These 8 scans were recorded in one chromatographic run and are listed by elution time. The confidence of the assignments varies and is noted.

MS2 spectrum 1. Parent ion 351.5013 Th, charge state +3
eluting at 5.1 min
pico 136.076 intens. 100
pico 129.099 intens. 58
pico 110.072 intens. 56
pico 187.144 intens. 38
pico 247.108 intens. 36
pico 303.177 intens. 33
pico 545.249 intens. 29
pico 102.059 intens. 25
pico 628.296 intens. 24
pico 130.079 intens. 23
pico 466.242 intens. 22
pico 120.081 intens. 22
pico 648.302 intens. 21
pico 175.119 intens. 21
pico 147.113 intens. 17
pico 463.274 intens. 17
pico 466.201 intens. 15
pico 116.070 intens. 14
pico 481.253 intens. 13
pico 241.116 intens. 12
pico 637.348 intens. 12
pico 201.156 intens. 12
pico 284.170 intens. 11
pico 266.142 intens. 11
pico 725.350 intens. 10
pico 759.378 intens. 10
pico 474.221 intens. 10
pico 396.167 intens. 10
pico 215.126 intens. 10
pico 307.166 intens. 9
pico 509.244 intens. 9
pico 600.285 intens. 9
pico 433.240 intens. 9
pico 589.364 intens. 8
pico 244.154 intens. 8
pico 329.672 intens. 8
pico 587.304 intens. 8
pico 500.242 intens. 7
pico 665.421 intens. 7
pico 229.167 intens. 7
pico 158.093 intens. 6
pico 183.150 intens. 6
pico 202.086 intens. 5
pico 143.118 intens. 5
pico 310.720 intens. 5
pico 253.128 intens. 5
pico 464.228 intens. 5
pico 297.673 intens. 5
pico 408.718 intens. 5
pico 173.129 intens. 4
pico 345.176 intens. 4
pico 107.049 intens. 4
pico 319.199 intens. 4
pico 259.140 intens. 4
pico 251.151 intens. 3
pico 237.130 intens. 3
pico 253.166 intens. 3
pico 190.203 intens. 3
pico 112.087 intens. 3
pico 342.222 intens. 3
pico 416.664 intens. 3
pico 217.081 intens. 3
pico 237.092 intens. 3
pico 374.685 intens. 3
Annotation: 110.07 Imm-H, 136.08 Imm-Y, 147.11 y1, 284.17 y2, 297.67 y5-CH4SO++, 329.67 y5++, 481.25 y4-CH4SO, 545.25 y4, 759.38 y6
Interpretation: EYTINM(+15.99)HK selected as M+1
Confidence in the match: 0.60
Close rivals: other [0.40]
Observed mass: 1051.482 Da (M+1 peak)

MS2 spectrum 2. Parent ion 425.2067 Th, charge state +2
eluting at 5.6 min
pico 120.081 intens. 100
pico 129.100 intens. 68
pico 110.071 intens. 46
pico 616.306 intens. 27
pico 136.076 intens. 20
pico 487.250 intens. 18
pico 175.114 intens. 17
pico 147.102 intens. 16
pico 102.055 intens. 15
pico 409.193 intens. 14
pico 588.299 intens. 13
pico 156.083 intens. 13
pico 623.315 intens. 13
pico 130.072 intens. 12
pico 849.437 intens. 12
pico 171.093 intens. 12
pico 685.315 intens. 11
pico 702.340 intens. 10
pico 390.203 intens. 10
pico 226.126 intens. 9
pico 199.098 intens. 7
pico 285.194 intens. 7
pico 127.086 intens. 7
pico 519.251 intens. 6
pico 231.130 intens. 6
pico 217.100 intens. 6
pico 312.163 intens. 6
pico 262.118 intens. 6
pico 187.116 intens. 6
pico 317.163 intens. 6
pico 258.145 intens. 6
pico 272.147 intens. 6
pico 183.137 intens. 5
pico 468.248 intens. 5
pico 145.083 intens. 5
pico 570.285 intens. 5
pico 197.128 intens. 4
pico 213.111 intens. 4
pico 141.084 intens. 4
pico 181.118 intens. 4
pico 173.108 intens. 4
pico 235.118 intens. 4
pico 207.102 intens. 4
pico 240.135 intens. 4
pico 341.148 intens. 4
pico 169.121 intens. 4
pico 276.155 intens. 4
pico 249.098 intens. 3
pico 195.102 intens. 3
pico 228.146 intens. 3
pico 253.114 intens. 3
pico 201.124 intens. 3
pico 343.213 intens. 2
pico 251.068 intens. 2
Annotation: 102.06 Imm-E, 120.08 Imm-F, 258.15 y2-H2O, 262.12 b2, 276.16 y2, 487.25 y4, 570.29 y5-H2O, 588.30 y5, 685.32 y6-NH3, 702.34 y6
Interpretation: FNTPNEK
Confidence in the match: 0.95
Formula: C37H56N10O13; Precursor mass error: -4.7 ppm; Observed mass: 848.399 Da

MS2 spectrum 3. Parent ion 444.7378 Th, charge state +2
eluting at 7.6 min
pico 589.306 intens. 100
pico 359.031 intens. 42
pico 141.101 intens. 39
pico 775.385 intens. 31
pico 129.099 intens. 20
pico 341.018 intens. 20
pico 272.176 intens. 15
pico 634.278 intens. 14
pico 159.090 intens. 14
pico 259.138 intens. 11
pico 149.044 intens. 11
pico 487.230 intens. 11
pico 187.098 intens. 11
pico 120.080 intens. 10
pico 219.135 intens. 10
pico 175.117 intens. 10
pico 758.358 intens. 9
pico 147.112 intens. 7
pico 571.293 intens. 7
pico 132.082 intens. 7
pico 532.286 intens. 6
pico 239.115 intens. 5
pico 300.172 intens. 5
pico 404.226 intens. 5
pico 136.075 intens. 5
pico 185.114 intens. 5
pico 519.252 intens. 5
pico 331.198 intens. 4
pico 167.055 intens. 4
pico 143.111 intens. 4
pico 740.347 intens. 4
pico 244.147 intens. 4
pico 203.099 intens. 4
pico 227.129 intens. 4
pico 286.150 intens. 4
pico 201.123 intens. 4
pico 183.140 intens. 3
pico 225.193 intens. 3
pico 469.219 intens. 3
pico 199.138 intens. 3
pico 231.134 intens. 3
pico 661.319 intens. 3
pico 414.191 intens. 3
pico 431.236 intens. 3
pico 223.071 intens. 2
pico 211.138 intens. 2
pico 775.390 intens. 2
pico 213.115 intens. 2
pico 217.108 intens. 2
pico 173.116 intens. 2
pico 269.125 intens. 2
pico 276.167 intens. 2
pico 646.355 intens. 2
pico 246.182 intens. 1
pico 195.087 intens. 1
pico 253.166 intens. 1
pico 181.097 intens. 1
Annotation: 159.09 Imm-W, 175.12 y1, 272.18 a2, 286.15 y2-NH3, 300.17 b2, 431.24 y3, 532.29 y4, 571.29 y5-H2O, 589.31 y5, 758.36 y6-NH3, 775.39 y6
Interpretation: LWGTQQR
Confidence in the match: 0.99
Formula: C39H61N13O11; Precursor mass error: -0.3 ppm; Observed mass: 887.461 Da

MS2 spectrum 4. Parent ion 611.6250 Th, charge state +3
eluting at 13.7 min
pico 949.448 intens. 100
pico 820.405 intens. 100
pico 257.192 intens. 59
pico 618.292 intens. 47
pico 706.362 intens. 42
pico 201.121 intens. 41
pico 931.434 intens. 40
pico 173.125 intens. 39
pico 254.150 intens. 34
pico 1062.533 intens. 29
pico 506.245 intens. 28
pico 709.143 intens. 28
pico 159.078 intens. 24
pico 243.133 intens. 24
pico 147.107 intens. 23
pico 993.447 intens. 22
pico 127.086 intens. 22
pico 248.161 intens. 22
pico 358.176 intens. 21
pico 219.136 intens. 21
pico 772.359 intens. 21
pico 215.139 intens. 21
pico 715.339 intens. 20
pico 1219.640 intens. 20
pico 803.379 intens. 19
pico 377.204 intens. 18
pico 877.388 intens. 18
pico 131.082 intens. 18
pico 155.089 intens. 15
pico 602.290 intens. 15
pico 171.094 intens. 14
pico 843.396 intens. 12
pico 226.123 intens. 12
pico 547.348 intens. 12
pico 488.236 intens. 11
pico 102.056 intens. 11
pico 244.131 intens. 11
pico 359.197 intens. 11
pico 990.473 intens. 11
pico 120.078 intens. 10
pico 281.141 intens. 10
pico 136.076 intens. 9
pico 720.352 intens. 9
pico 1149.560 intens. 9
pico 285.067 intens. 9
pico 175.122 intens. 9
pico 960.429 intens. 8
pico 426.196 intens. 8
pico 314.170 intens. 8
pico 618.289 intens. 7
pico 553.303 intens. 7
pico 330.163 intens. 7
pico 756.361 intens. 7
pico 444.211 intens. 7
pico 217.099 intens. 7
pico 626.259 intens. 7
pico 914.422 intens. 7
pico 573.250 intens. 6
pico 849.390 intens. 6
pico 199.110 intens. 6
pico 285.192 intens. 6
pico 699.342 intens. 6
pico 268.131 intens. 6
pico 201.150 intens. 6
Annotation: no assignments
Interpretation: unidentified
Observed mass: 1831.853 Da

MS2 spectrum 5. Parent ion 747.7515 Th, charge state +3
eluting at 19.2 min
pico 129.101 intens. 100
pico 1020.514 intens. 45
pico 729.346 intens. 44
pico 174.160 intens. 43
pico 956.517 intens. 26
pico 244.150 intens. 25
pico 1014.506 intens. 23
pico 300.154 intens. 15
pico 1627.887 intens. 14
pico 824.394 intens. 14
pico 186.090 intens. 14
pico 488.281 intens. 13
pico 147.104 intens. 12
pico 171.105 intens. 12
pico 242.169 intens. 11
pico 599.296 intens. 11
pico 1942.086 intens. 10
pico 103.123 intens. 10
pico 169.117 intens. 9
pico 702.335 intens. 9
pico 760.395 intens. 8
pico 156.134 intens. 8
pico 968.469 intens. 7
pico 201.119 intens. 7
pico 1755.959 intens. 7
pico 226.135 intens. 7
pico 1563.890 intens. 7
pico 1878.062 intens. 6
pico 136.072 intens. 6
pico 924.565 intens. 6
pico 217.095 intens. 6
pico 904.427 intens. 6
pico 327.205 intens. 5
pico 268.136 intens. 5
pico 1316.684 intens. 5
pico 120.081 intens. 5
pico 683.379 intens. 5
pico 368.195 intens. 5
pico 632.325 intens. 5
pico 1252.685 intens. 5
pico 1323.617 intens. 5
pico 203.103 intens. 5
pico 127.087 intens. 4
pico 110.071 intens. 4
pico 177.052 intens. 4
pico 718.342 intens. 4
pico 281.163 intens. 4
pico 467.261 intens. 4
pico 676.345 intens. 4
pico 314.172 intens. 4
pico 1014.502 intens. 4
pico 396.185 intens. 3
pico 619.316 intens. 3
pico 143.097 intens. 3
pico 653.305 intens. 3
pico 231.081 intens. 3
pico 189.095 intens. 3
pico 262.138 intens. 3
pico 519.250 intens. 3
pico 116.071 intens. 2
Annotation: 186.09 b2, 281.16 b3-H2O, 368.20 b4-H2O, 467.26 b5-H2O, 760.40 y8-CH4SO, 824.39 y8, 924.57 b9, 956.52 y10-CH4SO, 1020.51 y10, 1316.68 y13, 1563.89 y16-CH4SO, 1627.89 y16, 1755.96 y17, 1942.09 y19
Interpretation: NAISVKPTLPAKPVGSAM(+15.99)ISSR selected as M+1
Confidence in the match: 0.90
Formula: C97H170N28O30S; Observed mass: 2240.233 Da (M+1 peak)

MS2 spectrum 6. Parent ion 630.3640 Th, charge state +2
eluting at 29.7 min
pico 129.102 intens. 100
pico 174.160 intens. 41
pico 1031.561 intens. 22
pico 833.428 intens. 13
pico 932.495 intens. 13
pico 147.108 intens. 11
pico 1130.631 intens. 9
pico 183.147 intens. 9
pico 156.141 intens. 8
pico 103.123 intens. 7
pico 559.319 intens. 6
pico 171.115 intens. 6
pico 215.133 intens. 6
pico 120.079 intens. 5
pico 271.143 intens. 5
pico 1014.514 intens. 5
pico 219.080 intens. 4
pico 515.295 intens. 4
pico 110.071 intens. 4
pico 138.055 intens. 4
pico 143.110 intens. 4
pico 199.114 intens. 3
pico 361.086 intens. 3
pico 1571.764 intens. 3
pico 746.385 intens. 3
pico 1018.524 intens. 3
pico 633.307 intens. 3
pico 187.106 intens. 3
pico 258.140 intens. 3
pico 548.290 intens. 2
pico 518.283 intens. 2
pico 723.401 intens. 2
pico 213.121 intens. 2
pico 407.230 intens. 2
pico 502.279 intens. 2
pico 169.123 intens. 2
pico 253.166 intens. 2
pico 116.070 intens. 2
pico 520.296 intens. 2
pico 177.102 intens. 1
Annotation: 129.10 y1-H2O, 518.28 y4, 633.31 y5, 746.39 y6, 833.43 y7, 932.50 y8, 1031.56 y9, 1130.63 y10
Interpretation: KVVVSLDELEK selected as M+1
Confidence in the match: 0.90
Formula: C56H99N13O19; Observed mass: 1258.713 Da (M+1 peak)

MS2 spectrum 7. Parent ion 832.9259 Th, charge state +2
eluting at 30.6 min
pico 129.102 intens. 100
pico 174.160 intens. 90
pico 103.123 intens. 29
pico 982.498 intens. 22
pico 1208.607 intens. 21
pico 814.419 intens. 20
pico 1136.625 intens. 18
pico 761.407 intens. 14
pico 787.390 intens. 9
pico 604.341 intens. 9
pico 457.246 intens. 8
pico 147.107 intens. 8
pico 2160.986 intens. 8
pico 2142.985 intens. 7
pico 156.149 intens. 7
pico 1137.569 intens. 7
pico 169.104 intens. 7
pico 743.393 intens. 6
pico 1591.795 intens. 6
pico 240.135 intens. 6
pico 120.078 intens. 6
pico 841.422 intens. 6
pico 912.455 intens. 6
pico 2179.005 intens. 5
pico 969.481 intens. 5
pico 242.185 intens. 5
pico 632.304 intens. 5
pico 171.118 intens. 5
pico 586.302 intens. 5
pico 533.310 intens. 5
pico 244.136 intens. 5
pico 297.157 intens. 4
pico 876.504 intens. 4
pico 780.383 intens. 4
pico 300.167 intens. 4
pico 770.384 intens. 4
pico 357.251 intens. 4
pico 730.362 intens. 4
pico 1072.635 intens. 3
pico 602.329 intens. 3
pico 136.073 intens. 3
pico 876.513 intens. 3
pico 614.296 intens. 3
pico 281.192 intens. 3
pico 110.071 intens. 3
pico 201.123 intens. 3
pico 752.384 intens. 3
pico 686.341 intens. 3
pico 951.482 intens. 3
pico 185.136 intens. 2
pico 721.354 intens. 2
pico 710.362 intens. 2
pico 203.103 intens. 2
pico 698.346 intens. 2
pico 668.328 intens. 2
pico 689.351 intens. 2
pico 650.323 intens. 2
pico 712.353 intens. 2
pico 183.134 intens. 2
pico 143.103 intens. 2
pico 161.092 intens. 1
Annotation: 110.07 Imm-H, 161.09 y2, 201.12 a2, 457.25 y6, 770.38 b7, 841.42 b8, 912.46 b9, 969.48 b10, 1137.57 b12, 1208.61 b13
Interpretation: EVLSGFHAAGPAAPAAGAA
Confidence in the match: 0.90
Formula: C74H113N21O23; Precursor mass error: +3.3 ppm; Observed mass: 1663.837 Da

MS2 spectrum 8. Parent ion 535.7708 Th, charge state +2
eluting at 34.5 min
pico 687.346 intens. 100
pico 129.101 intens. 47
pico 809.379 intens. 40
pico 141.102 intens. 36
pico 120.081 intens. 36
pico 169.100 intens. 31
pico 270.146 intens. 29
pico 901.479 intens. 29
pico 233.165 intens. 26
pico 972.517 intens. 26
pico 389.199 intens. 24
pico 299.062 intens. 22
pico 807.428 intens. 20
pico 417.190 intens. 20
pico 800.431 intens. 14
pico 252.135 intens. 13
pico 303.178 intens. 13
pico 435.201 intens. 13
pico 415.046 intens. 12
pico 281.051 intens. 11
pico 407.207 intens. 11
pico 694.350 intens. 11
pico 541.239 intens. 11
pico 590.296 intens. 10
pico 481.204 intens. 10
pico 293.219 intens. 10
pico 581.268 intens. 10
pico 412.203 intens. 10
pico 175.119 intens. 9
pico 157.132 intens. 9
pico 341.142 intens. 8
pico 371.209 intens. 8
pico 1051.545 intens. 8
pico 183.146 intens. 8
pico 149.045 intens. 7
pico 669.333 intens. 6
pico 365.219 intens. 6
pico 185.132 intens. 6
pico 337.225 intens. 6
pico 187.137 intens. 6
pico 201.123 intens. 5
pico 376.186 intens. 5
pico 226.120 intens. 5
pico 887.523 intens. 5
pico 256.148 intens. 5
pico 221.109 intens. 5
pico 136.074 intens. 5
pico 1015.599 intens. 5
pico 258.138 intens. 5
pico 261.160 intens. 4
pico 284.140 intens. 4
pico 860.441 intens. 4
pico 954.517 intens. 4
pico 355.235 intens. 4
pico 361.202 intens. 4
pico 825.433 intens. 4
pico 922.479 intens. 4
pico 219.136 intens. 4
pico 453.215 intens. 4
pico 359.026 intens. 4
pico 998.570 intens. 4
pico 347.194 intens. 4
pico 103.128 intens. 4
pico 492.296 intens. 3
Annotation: 120.08 Imm-F, 136.07 Imm-Y, 175.12 y1, 233.17 a2, 261.16 b2, 303.18 y3, 376.19 b3, 581.27 y5, 694.35 y6, 809.38 y7
Interpretation: FIDIYDGAR selected as M+1
Confidence in the match: 0.85
Close rivals: other [0.15]
Formula: C49H72N12O15; Observed mass: 1069.527 Da (M+1 peak)

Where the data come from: Digestion enzyme: trypsin.